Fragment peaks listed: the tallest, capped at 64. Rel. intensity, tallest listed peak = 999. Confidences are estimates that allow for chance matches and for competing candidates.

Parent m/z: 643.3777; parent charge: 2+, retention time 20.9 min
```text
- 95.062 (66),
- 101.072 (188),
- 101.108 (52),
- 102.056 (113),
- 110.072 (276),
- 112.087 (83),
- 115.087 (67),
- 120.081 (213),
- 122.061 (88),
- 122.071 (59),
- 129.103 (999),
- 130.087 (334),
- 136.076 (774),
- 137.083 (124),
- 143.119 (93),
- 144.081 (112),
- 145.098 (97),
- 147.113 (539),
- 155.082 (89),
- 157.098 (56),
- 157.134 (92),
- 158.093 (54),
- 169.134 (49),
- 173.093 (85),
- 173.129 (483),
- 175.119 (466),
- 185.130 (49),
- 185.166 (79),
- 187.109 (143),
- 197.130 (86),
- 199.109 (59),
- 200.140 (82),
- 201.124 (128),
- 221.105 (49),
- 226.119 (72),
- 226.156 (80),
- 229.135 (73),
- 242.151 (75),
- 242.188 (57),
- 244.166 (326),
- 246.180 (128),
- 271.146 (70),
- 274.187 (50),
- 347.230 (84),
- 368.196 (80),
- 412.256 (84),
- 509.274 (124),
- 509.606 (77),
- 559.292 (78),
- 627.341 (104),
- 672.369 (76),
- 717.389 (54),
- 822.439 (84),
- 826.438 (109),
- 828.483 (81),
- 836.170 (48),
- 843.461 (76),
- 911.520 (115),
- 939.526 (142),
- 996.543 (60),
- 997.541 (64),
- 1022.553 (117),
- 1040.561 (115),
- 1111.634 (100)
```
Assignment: SLSDRLPGITVK (confidence 99%)
Molecular formula: C56H100N16O18
Explained intensity: 38%
Bond coverage: 7 of 11
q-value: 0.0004
Organism: Nitrospira moscoviensis
Measured neutral mass: 1284.741 Da
Assignments: 147.113 = y_1, 246.180 = y_2, 347.230 = y_3, 201.124 = b_2, 559.292 = b_5, 672.369 = b_6, 826.438 = b_8, 939.526 = b_9, 1040.561 = b_10, 129.103 = y_1-H2O, 130.087 = y_1-NH3, 1022.553 = b_10-H2O, 173.129 = a_2, 101.108 = imm(K), 112.087 = imm(R-NH3)

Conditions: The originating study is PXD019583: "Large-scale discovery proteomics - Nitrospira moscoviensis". The sample was prepared from Nitrospira moscoviensis. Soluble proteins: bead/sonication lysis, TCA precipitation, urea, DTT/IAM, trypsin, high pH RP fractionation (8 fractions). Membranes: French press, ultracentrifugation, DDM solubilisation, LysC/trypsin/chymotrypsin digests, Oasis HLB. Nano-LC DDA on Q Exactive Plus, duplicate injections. The sample: strain: M-1; genome: NZ_CP011801.1; material: cells; medium: NOB mineral salts medium with nitrite; setting: membrane bioreactor, steady state; extract: membrane protein fraction (DDM solubilised). Digestion: trypsin.